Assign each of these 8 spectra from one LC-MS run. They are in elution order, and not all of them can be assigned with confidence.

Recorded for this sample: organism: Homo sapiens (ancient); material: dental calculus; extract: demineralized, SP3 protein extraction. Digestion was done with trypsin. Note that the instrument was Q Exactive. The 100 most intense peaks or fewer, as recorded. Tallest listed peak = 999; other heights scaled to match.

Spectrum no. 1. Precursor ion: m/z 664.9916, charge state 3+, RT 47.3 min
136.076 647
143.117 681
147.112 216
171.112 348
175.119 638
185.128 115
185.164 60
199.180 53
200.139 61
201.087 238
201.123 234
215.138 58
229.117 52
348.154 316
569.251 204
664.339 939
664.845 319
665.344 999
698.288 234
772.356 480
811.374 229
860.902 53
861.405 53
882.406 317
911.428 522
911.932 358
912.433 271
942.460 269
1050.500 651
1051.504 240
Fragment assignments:
175.119 → y1
569.251 → y4
698.288 → y5
811.374 → y6
882.406 → y7
1050.500 → y9
860.902 → y16 2+
911.428 → y17 2+
171.112 → b2
942.460 → b10
143.117 → a2
185.128 → int. AL
201.123 → int. VT
136.076 → immonium Y
861.405 → y16 2+ iso1
911.932 → y17 2+ iso1
912.433 → y17 2+ iso2
1051.504 → y9 iso1
Top candidate: AVTAAAREGDPAALEC(cam)YAR selected as M+1
Reliability: 90%
Formula: C83H134N26O29S | Theoretical neutral mass: 1990.9531 Da | Explained intensity: 62% | Bonds covered: 8 of 18 | Precursor neutral mass: 1991.953 Da (M+1 peak)

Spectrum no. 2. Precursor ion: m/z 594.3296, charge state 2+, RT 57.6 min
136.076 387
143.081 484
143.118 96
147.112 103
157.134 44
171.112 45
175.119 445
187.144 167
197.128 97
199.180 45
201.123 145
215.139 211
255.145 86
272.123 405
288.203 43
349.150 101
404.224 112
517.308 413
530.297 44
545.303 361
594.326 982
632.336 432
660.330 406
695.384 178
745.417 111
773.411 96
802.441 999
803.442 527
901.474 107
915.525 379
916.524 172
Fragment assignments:
175.119 → y1
404.224 → y4
517.308 → y5
632.336 → y6
745.417 → y7
802.441 → y8
915.525 → y9
143.081 → b2
272.123 → b3
143.118 → int. LG-CO
171.112 → int. LG
201.123 → int. IS
803.442 → y8 iso1
916.524 → y9 iso1
Top candidate: AAELGLDISAAR selected as M+1
Reliability: 99%
Formula: C50H87N15O18 | Theoretical neutral mass: 1185.6354 Da | Explained intensity: 58% | Bonds covered: 8 of 11 | Precursor neutral mass: 1186.645 Da (M+1 peak)

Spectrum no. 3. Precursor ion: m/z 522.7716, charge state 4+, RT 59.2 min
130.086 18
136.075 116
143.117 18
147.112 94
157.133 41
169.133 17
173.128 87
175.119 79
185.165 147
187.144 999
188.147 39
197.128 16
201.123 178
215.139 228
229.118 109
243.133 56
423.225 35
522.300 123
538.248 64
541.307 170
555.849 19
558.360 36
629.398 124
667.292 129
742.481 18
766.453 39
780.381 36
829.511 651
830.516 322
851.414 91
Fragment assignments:
147.112 → y1
423.225 → y3
538.248 → y4
667.292 → y5
780.381 → y6
851.414 → y7
541.307 → b5
766.453 → b7
130.086 → y1-NH3
185.165 → a2
Top candidate: LVGRDPKNN(deam)LEALEDFEK
Reliability: 45%
Also possible: LVGRDPKN(deam)NLEALEDFEK - 40%; another sequence or form - 15%
Precursor neutral mass: 2087.057 Da

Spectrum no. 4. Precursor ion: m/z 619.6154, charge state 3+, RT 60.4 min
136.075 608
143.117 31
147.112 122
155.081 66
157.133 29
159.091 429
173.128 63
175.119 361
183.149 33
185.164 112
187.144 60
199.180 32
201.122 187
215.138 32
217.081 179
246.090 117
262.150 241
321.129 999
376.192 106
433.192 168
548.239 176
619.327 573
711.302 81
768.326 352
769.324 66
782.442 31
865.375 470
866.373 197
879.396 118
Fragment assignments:
175.119 → y1
262.150 → y2
376.192 → y3
548.239 → y5
711.302 → y6
768.326 → y7
865.375 → y8
433.192 → y8 2+
217.081 → a2
155.081 → int. PG
136.075 → immonium Y
159.091 → immonium W
769.324 → y7 iso1
866.373 → y8 iso1
Top candidate: DEN(deam)GKFLWPGYGDNSR selected as M+1
Reliability: 90%
Formula: C82H114N22O28 | Theoretical neutral mass: 1854.8173 Da | Explained intensity: 58% | Bonds covered: 7 of 15 | Precursor neutral mass: 1855.824 Da (M+1 peak)

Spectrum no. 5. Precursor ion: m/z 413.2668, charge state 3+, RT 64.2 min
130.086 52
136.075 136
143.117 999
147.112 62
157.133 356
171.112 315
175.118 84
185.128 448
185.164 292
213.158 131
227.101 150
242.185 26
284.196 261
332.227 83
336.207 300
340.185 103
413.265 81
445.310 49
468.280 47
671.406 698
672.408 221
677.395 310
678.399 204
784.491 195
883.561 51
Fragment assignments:
147.112 → y1
332.227 → y3
445.310 → y4
671.406 → y6
336.207 → y6 2+
784.491 → y7
883.561 → y8
171.112 → b2
130.086 → y1-NH3
143.117 → a2
413.265 → precursor 3+
157.133 → int. AL-CO
185.128 → int. AL
185.164 → int. LV-CO
213.158 → int. LV
227.101 → int. PQ(deam)
242.185 → int. LK
284.196 → int. VAL
340.185 → int. LPQ(deam)
468.280 → int. PQ(deam)LK
672.408 → y6 iso1
Top candidate: AVALVLPQ(deam)LKGK
Reliability: 95%
Formula: C58H104N14O15 | Theoretical neutral mass: 1236.7806 Da | Explained intensity: 87% | Bonds covered: 7 of 11 | Precursor neutral mass: 1236.779 Da

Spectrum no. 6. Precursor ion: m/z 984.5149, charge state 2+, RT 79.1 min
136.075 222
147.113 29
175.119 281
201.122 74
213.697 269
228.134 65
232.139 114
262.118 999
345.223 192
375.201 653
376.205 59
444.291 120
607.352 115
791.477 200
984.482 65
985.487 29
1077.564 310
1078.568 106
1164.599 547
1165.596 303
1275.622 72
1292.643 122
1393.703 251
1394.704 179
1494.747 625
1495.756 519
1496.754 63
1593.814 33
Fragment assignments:
175.119 → y1
1077.564 → y10
228.134 → b2
375.201 → b3
1292.643 → b12
1393.703 → b13
1593.814 → b15
1275.622 → b12-NH3
376.205 → b3 iso1
1078.568 → y10 iso1
1394.704 → b13 iso1
Top candidate: VQFSINTTNVMGTSLTVR
Reliability: 90%
Formula: C84H142N24O28S | Theoretical neutral mass: 1967.0146 Da | Explained intensity: 32% | Bonds covered: 7 of 17 | Precursor neutral mass: 1967.015 Da

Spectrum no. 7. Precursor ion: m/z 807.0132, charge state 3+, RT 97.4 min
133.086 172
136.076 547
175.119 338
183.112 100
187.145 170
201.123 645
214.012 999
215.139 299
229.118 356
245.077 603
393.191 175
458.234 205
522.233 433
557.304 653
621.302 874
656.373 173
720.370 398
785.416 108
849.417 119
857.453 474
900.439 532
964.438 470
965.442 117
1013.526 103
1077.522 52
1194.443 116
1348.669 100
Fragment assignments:
175.119 → y1
393.191 → y3
522.233 → y4
621.302 → y5
720.370 → y6
849.417 → y7
964.438 → y8
1077.522 → y9
1194.443 → b10
136.076 → immonium Y
965.442 → y8 iso1
Top candidate: EGYEQDEVDEFLDEVVESMR selected as M+1
Reliability: 85%
Also possible: another sequence or form - 15%
Formula: C102H152N24O42S | Theoretical neutral mass: 2417.0217 Da | Explained intensity: 39% | Bonds covered: 9 of 19 | Precursor neutral mass: 2418.018 Da (M+1 peak)

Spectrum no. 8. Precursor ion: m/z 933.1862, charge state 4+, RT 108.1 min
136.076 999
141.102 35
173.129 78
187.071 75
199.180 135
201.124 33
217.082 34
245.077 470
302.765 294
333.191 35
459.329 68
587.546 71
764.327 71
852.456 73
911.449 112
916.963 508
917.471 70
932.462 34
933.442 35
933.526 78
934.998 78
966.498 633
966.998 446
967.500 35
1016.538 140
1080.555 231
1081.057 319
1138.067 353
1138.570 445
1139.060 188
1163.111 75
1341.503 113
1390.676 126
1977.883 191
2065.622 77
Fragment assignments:
459.329 → y4
916.963 → y16 2+
966.498 → y17 2+
1080.555 → y19 2+
1138.067 → y20 2+
187.071 → b2
1341.503 → b11
201.124 → y2-NH3
217.082 → int. ES
245.077 → int. DE
136.076 → immonium Y
917.471 → y16 2+ iso1
966.998 → y17 2+ iso1
967.500 → y17 2+ iso2
1081.057 → y19 2+ iso1
1138.570 → y20 2+ iso1
Top candidate: EGYEQDEVDEFLDEVVESMRQLEAENADLKAK selected as M+1
Reliability: 90%
Formula: C158H246N40O62S | Theoretical neutral mass: 3727.7047 Da | Explained intensity: 72% | Bonds covered: 7 of 31 | Precursor neutral mass: 3728.716 Da (M+1 peak)